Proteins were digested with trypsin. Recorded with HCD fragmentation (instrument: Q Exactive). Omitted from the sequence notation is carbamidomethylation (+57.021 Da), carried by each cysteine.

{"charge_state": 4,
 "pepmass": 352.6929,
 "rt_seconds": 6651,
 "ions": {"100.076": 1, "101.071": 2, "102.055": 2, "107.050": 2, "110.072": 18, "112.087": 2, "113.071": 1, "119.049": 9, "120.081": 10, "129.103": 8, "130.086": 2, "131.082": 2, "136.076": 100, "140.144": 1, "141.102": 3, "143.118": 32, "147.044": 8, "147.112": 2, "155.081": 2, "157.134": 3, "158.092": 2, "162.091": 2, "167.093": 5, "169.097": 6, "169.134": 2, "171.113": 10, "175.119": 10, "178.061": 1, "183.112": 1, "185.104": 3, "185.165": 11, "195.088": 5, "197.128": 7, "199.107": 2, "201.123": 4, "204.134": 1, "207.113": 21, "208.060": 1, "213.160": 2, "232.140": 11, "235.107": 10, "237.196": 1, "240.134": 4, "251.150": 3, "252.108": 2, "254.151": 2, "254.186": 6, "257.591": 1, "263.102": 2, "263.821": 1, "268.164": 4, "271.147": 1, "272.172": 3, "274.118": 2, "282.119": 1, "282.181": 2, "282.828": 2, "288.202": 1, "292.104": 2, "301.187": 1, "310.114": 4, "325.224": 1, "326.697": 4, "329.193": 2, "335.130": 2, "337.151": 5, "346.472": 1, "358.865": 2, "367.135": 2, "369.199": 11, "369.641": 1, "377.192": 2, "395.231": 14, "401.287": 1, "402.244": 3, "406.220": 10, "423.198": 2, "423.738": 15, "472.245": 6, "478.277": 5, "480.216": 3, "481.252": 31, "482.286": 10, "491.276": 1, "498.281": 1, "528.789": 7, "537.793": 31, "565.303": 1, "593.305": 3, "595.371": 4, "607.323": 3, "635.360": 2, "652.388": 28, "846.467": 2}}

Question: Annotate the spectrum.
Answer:
136.076	immonium Y
143.118	internal-AV-CO
481.252	y9²⁺
537.793	y10²⁺
652.388	y6
207.113	a2
110.072	immonium H
423.738	y8²⁺
395.231	y7²⁺
369.199	y3
185.165	internal-VL-CO
232.140	y2
171.113	internal-AV
235.107	b2
175.119	y1
482.286	y4
528.789	y10-H2O²⁺
472.245	y9-H2O²⁺
195.088	internal-GH
167.093	internal-GH-CO
595.371	y5
326.697	y6²⁺
310.114	internal-DGH
185.104	y3²⁺
251.150	internal-LH
367.135	internal-DGHG
423.198	internal-LDGH
282.828	y8³⁺
213.160	internal-VL
112.087	immonium R-NH3
358.865	y10³⁺
252.108	internal-GHG
635.360	y6-NH3
846.467	y8
158.092	y1-NH3
263.821	y7³⁺

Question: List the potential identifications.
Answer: YAVLDGHGLLHGR (prob. 99%)

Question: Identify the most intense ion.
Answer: Ion immonium Y is the peak at m/z 136.076: the immonium ion of tyrosine.

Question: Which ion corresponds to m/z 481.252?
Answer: mz=481.252; ion=y9²⁺; description=the last 9 residues (DGHGLLHGR), charge 2+

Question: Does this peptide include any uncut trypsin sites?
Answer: No missed cleavages.

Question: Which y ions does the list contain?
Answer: y1, y2, y3, y4, y5, y6, y7, y8, y9 and y10.